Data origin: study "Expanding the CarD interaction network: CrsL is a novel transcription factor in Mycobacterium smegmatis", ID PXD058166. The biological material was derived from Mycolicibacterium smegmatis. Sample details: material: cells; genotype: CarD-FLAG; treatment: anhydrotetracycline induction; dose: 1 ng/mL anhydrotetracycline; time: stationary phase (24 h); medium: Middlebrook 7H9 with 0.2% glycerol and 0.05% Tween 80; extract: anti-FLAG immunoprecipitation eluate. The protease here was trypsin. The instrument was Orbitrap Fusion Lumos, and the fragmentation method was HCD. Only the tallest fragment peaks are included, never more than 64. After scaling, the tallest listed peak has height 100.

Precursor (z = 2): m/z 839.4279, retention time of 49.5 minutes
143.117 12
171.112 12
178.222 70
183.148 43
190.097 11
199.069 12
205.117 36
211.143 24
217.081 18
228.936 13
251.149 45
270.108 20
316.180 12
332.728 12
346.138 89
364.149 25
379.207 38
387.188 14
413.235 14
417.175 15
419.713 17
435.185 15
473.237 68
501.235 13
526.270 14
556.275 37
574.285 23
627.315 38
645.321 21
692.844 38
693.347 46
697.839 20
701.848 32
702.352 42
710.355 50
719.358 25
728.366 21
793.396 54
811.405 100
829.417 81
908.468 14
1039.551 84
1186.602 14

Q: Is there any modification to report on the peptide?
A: The answer is no.

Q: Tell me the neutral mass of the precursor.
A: The calculation (m/z − 1.00728) × 2 returns 1676.841 Da.

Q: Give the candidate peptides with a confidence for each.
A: IHQFTTTPIFDTAVS - high

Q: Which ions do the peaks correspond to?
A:
m/z 205.12: y2
m/z 251.15: b2
m/z 379.21: b3
m/z 526.27: b4
m/z 627.32: b5
m/z 728.37: b6
m/z 829.42: b7
m/z 1039.55: b9
m/z 1186.60: b10
m/z 701.85: b12^2
m/z 710.36: b6-H2O
m/z 811.41: b7-H2O
m/z 908.47: b8-H2O
m/z 692.84: b12-H2O^2
m/z 693.35: b12-NH3^2
m/z 143.12: internal-AV-CO
m/z 171.11: internal-AV
m/z 183.15: internal-PI-CO
m/z 199.07: internal-DT-H2O
m/z 211.14: internal-PI
m/z 217.08: internal-DT
m/z 346.14: internal-FDT-H2O
m/z 364.15: internal-FDT
m/z 387.19: internal-DTAV
m/z 413.24: internal-TTPI
m/z 435.19: internal-FDTA
m/z 473.24: internal-PIFD
m/z 574.29: internal-PIFDT
m/z 645.32: internal-PIFDTA
m/z 702.35: b12^2 13C

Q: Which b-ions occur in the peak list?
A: b2, b3, b4, b5, b6, b7, b9, b10 and b12.

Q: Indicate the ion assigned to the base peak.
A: m/z 811.405 is labelled b7-H2O, which refers to the first 7 residues (IHQFTTT), charge 1+ after loss of water.

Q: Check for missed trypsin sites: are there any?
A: Missed sites: 0.